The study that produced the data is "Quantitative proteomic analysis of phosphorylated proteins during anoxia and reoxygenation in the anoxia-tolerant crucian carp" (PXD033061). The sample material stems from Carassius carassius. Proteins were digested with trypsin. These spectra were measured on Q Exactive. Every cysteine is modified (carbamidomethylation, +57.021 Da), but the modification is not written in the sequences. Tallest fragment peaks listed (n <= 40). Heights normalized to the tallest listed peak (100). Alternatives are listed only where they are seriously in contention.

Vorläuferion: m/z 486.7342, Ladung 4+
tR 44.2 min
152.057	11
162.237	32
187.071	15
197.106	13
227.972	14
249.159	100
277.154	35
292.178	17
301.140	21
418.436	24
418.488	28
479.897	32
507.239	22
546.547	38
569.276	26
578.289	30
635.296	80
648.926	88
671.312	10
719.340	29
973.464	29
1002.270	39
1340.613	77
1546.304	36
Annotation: y(10)++ 635.296 | y(11) 1340.613 | y(12)++ 719.340 | y(12)+++ 479.897 | b(2) 277.154 | b(4) 507.239 | a(2) 249.159 | int. AD 187.071
Sequence: YLETPADENEHTHFLK
Confidence in the match: 90%
Modified residues: none | Mass error: +0.8 ppm | Bonds covered: 4 of 15 | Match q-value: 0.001 | Measured neutral mass: 1942.908 Da | Order taken from the database: Y1-L2, E3-T4, D7-K16